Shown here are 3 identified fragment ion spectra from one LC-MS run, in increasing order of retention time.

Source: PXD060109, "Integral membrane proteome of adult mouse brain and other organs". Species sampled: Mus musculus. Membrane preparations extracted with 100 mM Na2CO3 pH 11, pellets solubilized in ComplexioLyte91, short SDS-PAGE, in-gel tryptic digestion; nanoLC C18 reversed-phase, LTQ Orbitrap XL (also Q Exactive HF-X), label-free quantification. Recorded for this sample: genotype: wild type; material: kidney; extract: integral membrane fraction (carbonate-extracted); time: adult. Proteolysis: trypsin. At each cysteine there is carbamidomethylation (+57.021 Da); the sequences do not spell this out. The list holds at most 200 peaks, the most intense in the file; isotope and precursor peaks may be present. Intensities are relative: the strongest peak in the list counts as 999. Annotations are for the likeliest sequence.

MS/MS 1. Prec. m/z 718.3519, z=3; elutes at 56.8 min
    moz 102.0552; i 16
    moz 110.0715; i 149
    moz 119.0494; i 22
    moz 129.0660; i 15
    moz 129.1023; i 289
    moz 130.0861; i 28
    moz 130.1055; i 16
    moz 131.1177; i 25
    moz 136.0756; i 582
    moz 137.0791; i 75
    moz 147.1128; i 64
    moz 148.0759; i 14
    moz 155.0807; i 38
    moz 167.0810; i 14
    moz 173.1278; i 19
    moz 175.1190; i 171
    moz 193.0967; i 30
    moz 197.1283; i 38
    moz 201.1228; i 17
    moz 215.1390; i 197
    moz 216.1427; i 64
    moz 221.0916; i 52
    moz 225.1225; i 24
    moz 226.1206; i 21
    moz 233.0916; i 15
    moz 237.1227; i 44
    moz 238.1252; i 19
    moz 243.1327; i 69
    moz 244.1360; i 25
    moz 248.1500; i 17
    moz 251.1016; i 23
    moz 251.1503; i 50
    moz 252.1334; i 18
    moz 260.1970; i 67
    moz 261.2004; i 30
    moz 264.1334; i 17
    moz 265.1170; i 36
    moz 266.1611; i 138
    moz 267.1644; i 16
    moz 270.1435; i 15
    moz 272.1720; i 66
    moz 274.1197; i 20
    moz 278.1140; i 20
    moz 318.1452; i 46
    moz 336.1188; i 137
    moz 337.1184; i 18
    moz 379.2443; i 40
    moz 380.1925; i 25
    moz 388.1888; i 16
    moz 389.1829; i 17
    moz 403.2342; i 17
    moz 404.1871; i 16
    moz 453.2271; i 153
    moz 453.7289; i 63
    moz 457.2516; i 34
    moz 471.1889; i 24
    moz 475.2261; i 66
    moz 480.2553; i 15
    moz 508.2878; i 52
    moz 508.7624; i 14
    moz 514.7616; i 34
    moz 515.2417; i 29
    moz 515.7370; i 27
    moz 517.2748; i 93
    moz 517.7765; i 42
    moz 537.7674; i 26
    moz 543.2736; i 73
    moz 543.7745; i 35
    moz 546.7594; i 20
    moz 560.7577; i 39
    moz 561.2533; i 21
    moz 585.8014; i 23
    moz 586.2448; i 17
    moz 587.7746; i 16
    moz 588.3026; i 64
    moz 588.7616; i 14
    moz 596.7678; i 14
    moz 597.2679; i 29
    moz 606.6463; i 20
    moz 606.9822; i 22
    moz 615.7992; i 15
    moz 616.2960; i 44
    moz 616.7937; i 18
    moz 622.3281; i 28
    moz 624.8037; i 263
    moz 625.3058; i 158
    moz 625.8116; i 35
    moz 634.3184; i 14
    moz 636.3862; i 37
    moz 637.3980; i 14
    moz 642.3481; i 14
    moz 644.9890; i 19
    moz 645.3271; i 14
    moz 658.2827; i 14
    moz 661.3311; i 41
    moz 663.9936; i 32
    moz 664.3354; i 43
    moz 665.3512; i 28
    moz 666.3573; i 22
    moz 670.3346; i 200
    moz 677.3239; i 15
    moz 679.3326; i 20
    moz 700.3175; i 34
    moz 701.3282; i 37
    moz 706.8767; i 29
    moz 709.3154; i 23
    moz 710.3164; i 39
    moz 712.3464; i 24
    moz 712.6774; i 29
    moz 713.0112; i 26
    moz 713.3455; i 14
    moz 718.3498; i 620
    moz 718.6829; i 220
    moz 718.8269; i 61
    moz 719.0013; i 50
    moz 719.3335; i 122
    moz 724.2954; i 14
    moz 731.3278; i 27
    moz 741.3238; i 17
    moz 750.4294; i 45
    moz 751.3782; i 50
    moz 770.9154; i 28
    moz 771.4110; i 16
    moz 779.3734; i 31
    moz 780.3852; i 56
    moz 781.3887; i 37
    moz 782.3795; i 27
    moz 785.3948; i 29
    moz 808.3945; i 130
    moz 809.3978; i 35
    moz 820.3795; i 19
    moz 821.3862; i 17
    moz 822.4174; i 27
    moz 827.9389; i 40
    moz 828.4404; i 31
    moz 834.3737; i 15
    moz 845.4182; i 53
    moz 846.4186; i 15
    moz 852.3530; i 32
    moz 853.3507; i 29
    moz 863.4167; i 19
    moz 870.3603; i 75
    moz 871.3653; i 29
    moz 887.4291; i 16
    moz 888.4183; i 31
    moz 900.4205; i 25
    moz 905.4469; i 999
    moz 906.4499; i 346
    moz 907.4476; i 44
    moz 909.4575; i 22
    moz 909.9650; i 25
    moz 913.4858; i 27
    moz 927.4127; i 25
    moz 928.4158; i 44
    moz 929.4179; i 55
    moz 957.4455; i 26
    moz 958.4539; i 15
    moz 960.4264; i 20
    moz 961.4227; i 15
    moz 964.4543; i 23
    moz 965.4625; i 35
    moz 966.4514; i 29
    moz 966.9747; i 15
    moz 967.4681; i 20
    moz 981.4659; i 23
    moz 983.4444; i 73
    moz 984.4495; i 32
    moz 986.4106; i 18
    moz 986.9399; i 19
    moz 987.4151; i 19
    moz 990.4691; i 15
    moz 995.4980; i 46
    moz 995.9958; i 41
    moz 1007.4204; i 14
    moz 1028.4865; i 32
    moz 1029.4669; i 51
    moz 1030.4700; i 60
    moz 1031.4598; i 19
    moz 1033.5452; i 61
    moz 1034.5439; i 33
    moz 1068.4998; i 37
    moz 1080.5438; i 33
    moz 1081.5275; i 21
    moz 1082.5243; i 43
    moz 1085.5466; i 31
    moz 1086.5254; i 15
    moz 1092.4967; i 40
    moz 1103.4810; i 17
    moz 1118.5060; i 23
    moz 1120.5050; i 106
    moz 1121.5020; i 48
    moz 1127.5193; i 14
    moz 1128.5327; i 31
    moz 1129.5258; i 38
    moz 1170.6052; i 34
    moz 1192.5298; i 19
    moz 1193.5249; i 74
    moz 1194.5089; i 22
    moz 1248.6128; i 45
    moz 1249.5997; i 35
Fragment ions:
102.0552: imm(E)
110.0715: imm(H)
136.0756: imm(Y)
137.0791: imm(Y) M+1
155.0807: int. PG
175.1190: y1
193.0967: a2
215.1390: int. EI-28
216.1427: int. EI-28 M+1
221.0916: b2
225.1225: int. EI-18
243.1327: int. EI
244.1360: int. EI M+1
251.1503: int. IH
266.1611: int. HK
267.1644: int. HK M+1
278.1140: int. YN
318.1452: int. PGY
336.1188: b3
379.2443: int. IHK
380.1925: int. EIH
404.1871: y3
453.2271: y8(2+)
453.7289: y8(2+) M+1
475.2261: y4
508.2878: int. KEIH
508.7624: y9-17(2+)
517.2748: y9(2+)
517.7765: y9(2+) M+1
560.7577: b9(2+)
585.8014: y10(2+)
588.3026: y5
606.6463: y15(3+)
606.9822: y15(3+) M+1
615.7992: b10-18(2+)
616.2960: b10-17(2+)
616.7937: b10-17(2+) M+1
624.8037: b10(2+)
625.3058: b10(2+) M+1
625.8116: b10(2+) M+2
642.3481: y11(2+)
644.9890: y16(3+)
645.3271: y16(3+) M+1
663.9936: y17(3+)
664.3354: b11-18(2+)
706.8767: y12(2+)
712.3464: parent-18(3+)
712.6774: parent-18(3+) M+1
713.0112: parent-18(3+) M+2
713.3455: parent-18(3+) M+3
718.3498: parent(3+)
718.6829: parent(3+) M+1
724.2954: b6-17
741.3238: b6
751.3782: y6
770.9154: y13(2+)
771.4110: y13(2+) M+1
808.3945: y7
809.3978: y7 M+1
827.9389: y14(2+)
828.4404: y14(2+) M+1
852.3530: b7-18
853.3507: b7-18 M+1
870.3603: b7
871.3653: b7 M+1
887.4291: y8-18
888.4183: y8-17
905.4469: y8
906.4499: y8 M+1
907.4476: y8 M+2
909.4575: y15(2+)
909.9650: y15(2+) M+1
966.9747: y16(2+)
967.4681: y16(2+) M+1
981.4659: b17-17(2+)
983.4444: b8
984.4495: b8 M+1
995.4980: y17(2+)
995.9958: y17(2+) M+1
1033.5452: y9
1034.5439: y9 M+1
1103.4810: b9-17
1120.5050: b9
1121.5020: b9 M+1
1170.6052: y10
1248.6128: b10
Shortlist: {"YGDYNKEIHKPGYLANDR": "99%"}
Monoisotopic mass: 2152.0338 Da | Species: Mus musculus | Neutral mass: 2152.034 Da

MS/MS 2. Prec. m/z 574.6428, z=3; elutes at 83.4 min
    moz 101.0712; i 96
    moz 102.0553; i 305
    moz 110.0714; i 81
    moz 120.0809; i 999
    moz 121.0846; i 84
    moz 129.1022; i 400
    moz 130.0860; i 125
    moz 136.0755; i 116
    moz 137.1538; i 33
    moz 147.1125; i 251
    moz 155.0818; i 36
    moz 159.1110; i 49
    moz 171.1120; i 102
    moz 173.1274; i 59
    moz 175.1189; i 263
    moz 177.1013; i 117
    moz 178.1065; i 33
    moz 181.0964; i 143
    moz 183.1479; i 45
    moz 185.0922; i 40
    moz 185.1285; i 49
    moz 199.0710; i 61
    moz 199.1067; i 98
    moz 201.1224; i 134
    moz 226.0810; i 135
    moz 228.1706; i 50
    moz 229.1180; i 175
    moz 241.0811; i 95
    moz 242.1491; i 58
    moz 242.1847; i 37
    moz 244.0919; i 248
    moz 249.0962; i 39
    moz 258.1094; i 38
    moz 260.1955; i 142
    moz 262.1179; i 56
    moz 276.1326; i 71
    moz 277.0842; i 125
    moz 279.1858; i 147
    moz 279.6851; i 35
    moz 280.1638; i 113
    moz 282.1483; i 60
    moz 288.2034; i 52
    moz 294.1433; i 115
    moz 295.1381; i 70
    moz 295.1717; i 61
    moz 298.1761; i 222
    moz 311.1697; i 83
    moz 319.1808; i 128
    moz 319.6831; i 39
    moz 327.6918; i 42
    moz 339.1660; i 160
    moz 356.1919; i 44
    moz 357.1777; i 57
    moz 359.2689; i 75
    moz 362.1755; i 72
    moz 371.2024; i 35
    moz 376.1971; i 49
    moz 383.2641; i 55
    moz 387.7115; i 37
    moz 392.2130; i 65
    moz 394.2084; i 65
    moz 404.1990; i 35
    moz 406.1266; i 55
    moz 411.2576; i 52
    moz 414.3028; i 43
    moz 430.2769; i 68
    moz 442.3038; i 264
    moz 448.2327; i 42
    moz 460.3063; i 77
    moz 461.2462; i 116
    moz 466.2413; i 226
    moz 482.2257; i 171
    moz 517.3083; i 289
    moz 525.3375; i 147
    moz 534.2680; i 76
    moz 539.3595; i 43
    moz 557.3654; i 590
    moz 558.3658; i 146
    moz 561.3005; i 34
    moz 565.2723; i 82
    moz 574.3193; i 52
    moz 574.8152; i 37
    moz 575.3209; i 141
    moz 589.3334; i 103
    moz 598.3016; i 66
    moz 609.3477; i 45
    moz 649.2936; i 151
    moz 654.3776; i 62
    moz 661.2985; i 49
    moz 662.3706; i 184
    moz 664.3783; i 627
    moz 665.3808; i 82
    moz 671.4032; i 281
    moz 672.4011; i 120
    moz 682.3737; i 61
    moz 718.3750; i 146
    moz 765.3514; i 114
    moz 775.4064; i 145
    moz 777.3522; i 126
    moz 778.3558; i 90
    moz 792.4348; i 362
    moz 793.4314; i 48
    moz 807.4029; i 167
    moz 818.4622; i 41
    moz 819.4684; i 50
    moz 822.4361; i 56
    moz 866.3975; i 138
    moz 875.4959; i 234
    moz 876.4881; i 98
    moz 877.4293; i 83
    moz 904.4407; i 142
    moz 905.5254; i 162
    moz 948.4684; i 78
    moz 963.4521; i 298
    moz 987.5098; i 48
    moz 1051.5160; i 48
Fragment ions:
102.0553: imm(E)
120.0809: imm(F)
121.0846: imm(F) M+1
129.1022: y1-18
130.0860: y1-17
147.1125: y1
228.1706: b2
242.1847: y2-18
260.1955: y2
279.1858: y5(2+)
279.6851: y5(2+) M+1
280.1638: int. PTV-18
295.1717: b5(2+)
298.1761: int. PTV
327.6918: y6-17(2+)
359.2689: y3
362.1755: int. TLM[Oxidation]
406.1266: int. M[Oxidation]EE
411.2576: int. PTVI
414.3028: a4
442.3038: b4
460.3063: y4
525.3375: b5-64
539.3595: y5-18
557.3654: y5
558.3658: y5 M+1
589.3334: b5
654.3776: y6-17
671.4032: y6
672.4011: y6 M+1
718.3750: b6
818.4622: y7
875.4959: y8
904.4407: b8
987.5098: y9-17
1051.5160: b9
Shortlist: {"KVTLM[Oxidation]EEGFNPTVIK": "99%"}
Monoisotopic mass: 1720.9070 Da | Species: Mus musculus | Neutral mass: 1720.907 Da
Likely interfering peptide: ENLQFSAALR [z=2] - y1 175.1189, b2 244.0919, y2 288.2034, b3 357.1777, y4 430.2769, y5 517.3083, y6 664.3783, y7 792.4348

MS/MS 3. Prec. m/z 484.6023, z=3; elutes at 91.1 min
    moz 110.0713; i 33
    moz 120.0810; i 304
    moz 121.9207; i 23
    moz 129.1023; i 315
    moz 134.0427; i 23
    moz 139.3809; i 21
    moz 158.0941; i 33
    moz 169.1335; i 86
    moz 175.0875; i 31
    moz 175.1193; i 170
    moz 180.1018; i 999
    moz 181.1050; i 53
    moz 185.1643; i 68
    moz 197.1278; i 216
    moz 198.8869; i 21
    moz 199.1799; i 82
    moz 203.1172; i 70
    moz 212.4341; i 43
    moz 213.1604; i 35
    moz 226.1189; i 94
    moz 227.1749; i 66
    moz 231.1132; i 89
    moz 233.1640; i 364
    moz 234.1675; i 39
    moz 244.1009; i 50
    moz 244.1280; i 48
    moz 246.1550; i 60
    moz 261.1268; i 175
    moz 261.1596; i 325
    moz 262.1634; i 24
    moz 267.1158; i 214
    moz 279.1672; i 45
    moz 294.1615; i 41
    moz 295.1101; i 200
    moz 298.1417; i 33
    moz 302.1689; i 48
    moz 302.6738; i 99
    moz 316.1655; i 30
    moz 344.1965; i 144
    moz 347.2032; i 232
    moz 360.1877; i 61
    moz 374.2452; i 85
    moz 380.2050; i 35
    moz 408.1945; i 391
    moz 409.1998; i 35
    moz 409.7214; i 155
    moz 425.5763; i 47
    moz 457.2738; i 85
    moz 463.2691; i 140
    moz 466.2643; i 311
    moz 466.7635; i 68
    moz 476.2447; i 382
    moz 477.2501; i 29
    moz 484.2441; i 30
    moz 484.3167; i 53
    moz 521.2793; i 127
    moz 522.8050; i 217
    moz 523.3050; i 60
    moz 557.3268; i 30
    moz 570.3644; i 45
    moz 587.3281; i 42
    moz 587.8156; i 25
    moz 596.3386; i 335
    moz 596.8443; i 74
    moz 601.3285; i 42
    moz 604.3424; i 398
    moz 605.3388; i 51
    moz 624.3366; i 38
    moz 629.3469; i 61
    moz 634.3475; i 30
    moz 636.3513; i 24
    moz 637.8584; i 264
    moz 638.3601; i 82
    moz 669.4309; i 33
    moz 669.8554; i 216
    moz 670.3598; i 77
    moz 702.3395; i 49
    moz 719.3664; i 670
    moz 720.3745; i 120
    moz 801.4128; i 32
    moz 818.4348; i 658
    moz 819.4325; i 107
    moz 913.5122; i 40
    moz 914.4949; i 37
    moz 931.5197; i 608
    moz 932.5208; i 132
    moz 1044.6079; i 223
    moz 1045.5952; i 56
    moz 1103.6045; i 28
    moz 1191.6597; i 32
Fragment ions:
120.0810: imm(F)
158.0941: y1-17
175.1193: y1
185.1643: int. LV-28
197.1278: b2-64
199.1799: int. LL-28
213.1604: int. LV
227.1749: int. LL
233.1640: int. FL-28
234.1675: int. FL-28 M+1
244.1280: int. DK
246.1550: y2
261.1268: b2
261.1596: int. FL
262.1634: int. FL M+1
267.1158: int. M[Oxidation]F-28
294.1615: y5-17(2+)
295.1101: int. M[Oxidation]F
302.6738: y5(2+)
344.1965: b3-64
347.2032: y3
360.1877: y6(2+)
374.2452: int. FLL
408.1945: b3
409.1998: b3 M+1
409.7214: y7(2+)
463.2691: parent-64(3+)
466.2643: y8(2+)
466.7635: y8(2+) M+1
476.2447: y4
477.2501: y4 M+1
521.2793: b4
522.8050: y9(2+)
523.3050: y9(2+) M+1
570.3644: b5-64
587.3281: y10-18(2+)
596.3386: y10(2+)
596.8443: y10(2+) M+1
604.3424: y5
637.8584: y11-64(2+)
638.3601: y11-64(2+) M+1
669.4309: b6-64
669.8554: y11(2+)
670.3598: y11(2+) M+1
702.3395: y6-17
719.3664: y6
720.3745: y6 M+1
801.4128: y7-17
818.4348: y7
819.4325: y7 M+1
913.5122: y8-18
914.4949: y8-17
931.5197: y8
932.5208: y8 M+1
1044.6079: y9
1191.6597: y10
Shortlist: {"IM[Oxidation]FLLVDKETAR": "99%"}
Monoisotopic mass: 1450.7854 Da | Species: Mus musculus | Neutral mass: 1450.785 Da